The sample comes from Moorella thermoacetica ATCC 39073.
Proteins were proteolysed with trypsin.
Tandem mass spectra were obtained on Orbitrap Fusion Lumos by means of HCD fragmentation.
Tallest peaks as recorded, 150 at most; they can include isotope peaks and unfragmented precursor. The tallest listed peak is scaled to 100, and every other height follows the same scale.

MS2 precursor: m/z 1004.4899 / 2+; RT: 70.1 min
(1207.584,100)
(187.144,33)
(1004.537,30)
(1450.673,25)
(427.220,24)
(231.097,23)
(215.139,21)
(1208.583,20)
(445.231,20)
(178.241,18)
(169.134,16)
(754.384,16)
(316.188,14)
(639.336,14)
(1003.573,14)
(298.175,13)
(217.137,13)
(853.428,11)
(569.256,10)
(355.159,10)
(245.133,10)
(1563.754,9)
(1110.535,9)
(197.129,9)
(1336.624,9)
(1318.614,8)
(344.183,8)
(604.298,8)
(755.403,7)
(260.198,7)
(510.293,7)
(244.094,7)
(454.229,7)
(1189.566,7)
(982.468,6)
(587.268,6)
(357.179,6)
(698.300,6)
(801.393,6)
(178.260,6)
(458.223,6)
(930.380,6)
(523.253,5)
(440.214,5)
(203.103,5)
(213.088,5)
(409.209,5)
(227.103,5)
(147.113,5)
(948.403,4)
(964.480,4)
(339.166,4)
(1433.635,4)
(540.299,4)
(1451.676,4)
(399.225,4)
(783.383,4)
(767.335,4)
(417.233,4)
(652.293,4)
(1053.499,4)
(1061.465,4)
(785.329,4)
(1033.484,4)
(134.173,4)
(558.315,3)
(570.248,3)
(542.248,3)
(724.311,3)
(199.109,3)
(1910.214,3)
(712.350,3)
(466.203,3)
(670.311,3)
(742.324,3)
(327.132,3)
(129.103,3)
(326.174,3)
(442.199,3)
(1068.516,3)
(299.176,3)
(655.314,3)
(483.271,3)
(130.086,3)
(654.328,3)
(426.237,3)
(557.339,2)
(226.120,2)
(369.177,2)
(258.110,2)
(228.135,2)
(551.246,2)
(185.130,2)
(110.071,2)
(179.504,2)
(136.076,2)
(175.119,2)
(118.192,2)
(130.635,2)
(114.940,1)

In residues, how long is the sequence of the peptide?
18 residues.

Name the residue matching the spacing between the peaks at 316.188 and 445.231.
The two peaks differ by 129.043; this matches glutamate (E), residue mass 129.043.

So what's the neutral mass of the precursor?
It is 2006.965 Da, since (m/z − 1.00728) × 2 gives that value.

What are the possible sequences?
TITEINEPGAEVDESYLK
Confidence: almost certain
Also possible: nothing close

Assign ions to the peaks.
129.103 y(1)-H2O, 130.086 y(1)-NH3, 136.076 immonium Y, 147.113 y(1), 187.144 a(2), 197.129 b(2)-H2O, 199.109 int(EP-CO), 203.103 int(TE-CO), 213.088 int(TE-H2O), 215.139 b(2), 226.120 int(PGA), 227.103 int(EP), 228.135 int(IN), 231.097 int(TE), 244.094 int(NE), 258.110 int(GAE), 260.198 y(2), 298.175 b(3)-H2O, 299.176 b(3)-H2O iso1, 316.188 b(3), 326.174 int(ITE-H2O), 339.166 int(EIN-H2O), 344.183 int(ITE), 355.159 int(EPGA), 357.179 int(EIN), 417.233 a(4), 427.220 b(4)-H2O, 445.231 b(4), 454.229 int(INEP), 458.223 int(TEIN), 510.293 y(4), 540.299 b(5)-H2O, 558.315 b(5), 569.256 int(PGAEVD), 604.298 y(11) 2+, 639.336 y(5), 783.383 b(7)-H2O, 801.393 b(7), 853.428 y(7), 982.468 y(8), 1053.499 y(9), 1110.535 y(10), 1189.566 y(11)-H2O, 1207.584 y(11), 1208.583 y(11) iso1, 1318.614 y(12)-H2O, 1336.624 y(12), 1433.635 y(13)-NH3, 1450.673 y(13), 1451.676 y(13) iso1, 1563.754 y(14)

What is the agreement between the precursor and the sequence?
The m/z should be 1004.4915 in theory, so the error is -1.6 ppm.